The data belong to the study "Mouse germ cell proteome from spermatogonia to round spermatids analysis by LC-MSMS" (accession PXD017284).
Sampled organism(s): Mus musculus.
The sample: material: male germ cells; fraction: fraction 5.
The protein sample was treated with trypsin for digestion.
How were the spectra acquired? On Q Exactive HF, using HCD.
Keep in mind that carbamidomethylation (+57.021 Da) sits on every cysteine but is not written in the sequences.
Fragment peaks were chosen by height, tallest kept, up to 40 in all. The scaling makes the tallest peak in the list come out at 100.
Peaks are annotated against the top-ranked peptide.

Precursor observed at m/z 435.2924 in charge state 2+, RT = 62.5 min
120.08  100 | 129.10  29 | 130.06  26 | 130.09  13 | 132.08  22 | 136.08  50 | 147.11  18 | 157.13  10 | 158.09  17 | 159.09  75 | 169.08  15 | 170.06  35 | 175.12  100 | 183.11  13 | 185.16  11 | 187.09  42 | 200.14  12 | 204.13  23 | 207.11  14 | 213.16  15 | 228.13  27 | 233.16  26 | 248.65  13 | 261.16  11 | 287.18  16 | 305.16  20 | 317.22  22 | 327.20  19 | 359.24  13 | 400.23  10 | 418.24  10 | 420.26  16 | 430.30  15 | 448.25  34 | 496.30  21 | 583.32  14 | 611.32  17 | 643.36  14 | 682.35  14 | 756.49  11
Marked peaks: 129.10 -> y1-18, 130.09 -> y1-17, 147.11 -> y1, 200.14 -> a2, 204.13 -> y2, 228.13 -> b2, 317.22 -> y3, 430.30 -> y4, 756.49 -> y7
Match: INLVILGK (prob. 90%)
Backbone bonds with an ion: 6 of 7
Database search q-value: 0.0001
Source protein: Rho GTPase-activating protein 35 (Arhgap35, Q91YM2)
Protein positions: 598-605
Organism: Mus musculus
Precursor neutral mass: 868.570 Da
Order not fixed by the main ion series: L3-V4